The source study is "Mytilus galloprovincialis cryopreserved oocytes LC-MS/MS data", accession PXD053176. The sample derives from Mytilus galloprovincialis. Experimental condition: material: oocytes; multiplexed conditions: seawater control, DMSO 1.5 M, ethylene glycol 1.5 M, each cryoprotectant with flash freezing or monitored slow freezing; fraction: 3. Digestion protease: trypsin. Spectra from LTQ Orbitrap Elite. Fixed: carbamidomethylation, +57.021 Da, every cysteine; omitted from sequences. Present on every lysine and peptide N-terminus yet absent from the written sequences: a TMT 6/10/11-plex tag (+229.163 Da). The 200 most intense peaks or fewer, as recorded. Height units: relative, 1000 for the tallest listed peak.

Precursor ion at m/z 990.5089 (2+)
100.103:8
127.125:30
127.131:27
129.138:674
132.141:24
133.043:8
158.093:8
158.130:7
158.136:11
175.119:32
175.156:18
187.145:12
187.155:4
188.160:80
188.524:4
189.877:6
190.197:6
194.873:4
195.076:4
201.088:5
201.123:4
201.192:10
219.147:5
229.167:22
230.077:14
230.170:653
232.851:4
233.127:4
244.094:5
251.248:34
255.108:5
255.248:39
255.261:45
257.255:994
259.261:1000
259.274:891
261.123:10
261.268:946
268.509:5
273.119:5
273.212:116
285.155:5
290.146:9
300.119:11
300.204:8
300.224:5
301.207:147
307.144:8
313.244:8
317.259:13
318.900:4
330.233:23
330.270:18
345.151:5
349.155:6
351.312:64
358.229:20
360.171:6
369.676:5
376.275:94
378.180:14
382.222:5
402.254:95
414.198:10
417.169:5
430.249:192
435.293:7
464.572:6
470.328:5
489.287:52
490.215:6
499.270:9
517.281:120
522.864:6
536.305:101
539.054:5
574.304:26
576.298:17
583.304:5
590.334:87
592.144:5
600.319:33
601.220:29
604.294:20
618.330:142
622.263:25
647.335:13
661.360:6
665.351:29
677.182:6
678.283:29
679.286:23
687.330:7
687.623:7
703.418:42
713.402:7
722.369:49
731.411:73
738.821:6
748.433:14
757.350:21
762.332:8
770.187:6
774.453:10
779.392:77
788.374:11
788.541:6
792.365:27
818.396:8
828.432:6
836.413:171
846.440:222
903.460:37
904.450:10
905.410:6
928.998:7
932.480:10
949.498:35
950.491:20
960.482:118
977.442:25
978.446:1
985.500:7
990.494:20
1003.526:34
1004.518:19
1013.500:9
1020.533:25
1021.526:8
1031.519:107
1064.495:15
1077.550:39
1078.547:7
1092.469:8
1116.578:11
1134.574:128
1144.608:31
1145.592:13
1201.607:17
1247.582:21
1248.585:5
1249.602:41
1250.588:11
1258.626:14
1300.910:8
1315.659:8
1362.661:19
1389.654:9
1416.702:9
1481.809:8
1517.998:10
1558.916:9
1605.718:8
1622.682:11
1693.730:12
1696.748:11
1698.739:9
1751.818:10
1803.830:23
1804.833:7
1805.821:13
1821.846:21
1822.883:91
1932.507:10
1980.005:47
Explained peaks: 376.275 y1 +K, 536.305 y2 +C, 665.351 y3 +E, 722.369 y4 +G, 779.392 y5 +G, 836.413 y6 +G, 949.498 y7 +L, 1020.533 y8 +A, 1077.550 y9 +G, 1134.574 y10 +G, 1249.602 y11 +D, 301.207 b1 +A, 430.249 b2 +E, 517.281 b3 +S, 618.330 b4 +T, 731.411 b5 +L, 846.440 b6 +D, 903.460 b7 +G, 960.482 b8 +G, 1031.519 b9 +A, 1144.608 b10 +L, 1315.659 b13 +GGG, 647.335 y3-H2O, 818.396 y6-H2O, 499.270 b3-H2O, 600.319 b4-H2O, 713.402 b5-H2O, 828.432 b6-H2O, 1013.500 b9-H2O, 273.212 a1, 402.254 a2, 489.287 a3, 590.334 a4, 703.418 a5, 1003.526 a9, 1980.005 precursor, 230.077 internal DGG, 244.094 internal GGE, 285.155 internal LGGG, 133.043 C(cam) immonium, 230.170 cleaved tag, 127.125 reporter, 127.131 reporter, 129.138 reporter, 1078.547 y9 isotope
Call: AESTLDGGALGGGECK
Confidence: 99%
Modified residues: only the fixed ones
Formula: C76[13C]8H140N20[15N]2O30S
Theoretical neutral mass: 1979.0036 Da
Precursor mass error: -0.2 ppm
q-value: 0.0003
Protein: Uncharacterized protein (AM593_01402, A0A409V761)
Residues: 19-34
Residues whose order the peaks leave open: none